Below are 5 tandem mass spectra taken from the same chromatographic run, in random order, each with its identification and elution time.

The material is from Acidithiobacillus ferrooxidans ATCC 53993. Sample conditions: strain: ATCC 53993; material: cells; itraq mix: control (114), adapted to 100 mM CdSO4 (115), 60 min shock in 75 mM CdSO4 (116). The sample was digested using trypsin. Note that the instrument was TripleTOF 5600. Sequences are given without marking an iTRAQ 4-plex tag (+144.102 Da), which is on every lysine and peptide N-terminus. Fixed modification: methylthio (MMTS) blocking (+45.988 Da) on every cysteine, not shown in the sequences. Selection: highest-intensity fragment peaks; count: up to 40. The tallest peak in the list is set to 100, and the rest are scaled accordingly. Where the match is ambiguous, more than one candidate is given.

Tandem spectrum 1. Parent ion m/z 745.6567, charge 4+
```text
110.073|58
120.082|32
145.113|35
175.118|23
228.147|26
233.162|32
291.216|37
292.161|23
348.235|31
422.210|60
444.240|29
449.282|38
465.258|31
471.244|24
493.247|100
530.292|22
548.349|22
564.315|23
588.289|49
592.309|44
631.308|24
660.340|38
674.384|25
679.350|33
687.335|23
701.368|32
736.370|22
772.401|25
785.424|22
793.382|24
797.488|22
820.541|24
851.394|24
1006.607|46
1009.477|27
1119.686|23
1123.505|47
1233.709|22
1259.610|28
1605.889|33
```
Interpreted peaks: 493.247 (b4) | 422.210 (b3) | 110.073 (immonium H) | 1123.505 (b11) | 1006.607 (y7) | 592.309 (b5) | 449.282 (y3) | 291.216 (y1) | 679.350 (b6) | 120.082 (immonium F) | 348.235 (y2) | 465.258 (a4) | 1009.477 (b10) | 820.541 (y5) | 793.382 (b8) | 687.335 (b13^2+) | 1119.686 (y8) | 548.349 (y4) | 1233.709 (y9) | 736.370 (b7)
Peptide candidates:
1) GYGAVSGGTDNHLFLLNLGEKVTGK (confident, 99%)
RT (min): 128.2

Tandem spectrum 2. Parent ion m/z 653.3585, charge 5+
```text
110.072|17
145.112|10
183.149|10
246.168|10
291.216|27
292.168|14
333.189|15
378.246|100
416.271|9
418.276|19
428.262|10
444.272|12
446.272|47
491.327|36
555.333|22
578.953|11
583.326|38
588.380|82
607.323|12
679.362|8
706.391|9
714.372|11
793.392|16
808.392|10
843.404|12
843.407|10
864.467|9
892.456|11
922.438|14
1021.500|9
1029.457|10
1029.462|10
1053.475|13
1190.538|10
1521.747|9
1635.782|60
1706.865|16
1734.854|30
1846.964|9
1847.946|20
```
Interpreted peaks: 378.246 (y2) | 588.380 (y4) | 1635.782 (b12) | 446.272 (b3) | 583.326 (b4) | 491.327 (y3) | 1734.854 (b13) | 291.216 (y1) | 555.333 (a4) | 1847.946 (b14) | 418.276 (a3) | 110.072 (immonium H) | 1706.865 (a13) | 333.189 (b2) | 292.168 (b4^2+) | 607.323 (YGKN internal) | 578.953 (b13^3+) | 892.456 (b22^3+) | 714.372 (b5) | 246.168 (y3^2+) | 843.407 (b6) | 1029.462 (b8) | 428.262 (b3-H2O) | 1521.747 (b11)
Peptide candidates:
1) TSLHMEGEYGKNVIILGDTTNLPISK (confident, 99%)
RT (min): 118.6

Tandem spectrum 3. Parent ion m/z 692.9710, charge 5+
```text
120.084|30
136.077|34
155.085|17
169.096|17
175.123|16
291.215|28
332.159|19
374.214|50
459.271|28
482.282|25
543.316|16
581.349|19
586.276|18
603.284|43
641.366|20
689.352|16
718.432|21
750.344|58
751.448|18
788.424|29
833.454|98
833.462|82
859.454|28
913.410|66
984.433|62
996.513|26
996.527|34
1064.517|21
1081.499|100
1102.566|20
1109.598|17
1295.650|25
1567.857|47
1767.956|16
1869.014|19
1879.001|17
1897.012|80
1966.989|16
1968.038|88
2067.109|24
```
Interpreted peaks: 1081.499 (y9) | 1968.038 (b14) | 833.462 (b5) | 1897.012 (b13) | 913.410 (y7) | 984.433 (y8) | 750.344 (y6) | 374.214 (y3) | 1567.857 (b10) | 603.284 (y5) | 136.077 (immonium Y) | 996.527 (b6) | 120.084 (immonium F) | 1295.650 (b9) | 2067.109 (b15) | 718.432 (b4) | 332.159 (PAY internal) | 1869.014 (a13) | 1879.001 (b13-H2O) | 1109.598 (b7) | 169.096 (PA internal) | 689.352 (y12-NH3^2+) | 1767.956 (b12)
Peptide candidates:
1) KTAEDYLGEKVTEAVITVPAYFNDAQR (confident, 99%)
RT (min): 148.3

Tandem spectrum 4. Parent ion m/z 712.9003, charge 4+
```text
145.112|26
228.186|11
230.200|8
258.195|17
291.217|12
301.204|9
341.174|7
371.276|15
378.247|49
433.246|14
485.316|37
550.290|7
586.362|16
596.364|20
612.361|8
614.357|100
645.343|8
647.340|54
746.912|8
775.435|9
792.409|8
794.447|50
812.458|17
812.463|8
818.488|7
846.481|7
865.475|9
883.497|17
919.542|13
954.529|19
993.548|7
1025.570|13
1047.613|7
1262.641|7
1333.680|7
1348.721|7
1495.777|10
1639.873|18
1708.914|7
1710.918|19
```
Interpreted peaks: 614.357 (b4) | 647.340 (y5) | 794.447 (b6-H2O) | 378.247 (y2) | 485.316 (b3) | 596.364 (y7^2+) | 954.529 (b8) | 1710.918 (y12) | 1639.873 (y11) | 258.195 (b1) | 883.497 (b7) | 586.362 (a4) | 371.276 (b2) | 1025.570 (b9) | 919.542 (y6) | 291.217 (y1) | 865.475 (b7-H2O) | 812.463 (b6) | 746.912 (y10^2+) | 230.200 (a1) | 550.290 (y4)
Peptide candidates:
1) IINEPTAAALAFGEDKKPGDSK (confident, 99%)
RT (min): 94.0

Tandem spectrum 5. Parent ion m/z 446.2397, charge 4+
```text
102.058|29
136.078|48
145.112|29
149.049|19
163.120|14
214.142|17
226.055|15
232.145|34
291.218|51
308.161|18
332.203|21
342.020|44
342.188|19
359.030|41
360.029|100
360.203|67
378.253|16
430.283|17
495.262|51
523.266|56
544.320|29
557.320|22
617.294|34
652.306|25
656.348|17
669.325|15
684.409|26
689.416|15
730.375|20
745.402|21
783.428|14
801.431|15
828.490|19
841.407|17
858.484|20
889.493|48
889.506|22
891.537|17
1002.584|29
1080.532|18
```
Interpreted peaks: 360.203 (b2) | 523.266 (b3) | 291.218 (y1) | 495.262 (a3) | 889.493 (y6) | 136.078 (immonium Y) | 232.145 (b1) | 1002.584 (y7) | 652.306 (b4) | 557.320 (y8-NH3^2+) | 332.203 (a2) | 342.188 (b2-H2O) | 430.283 (y2-NH3) | 689.416 (y4) | 801.431 (y5-NH3)
Peptide candidates:
1) SQYEQLAEQNRK (confident, 99%)
RT (min): 39.7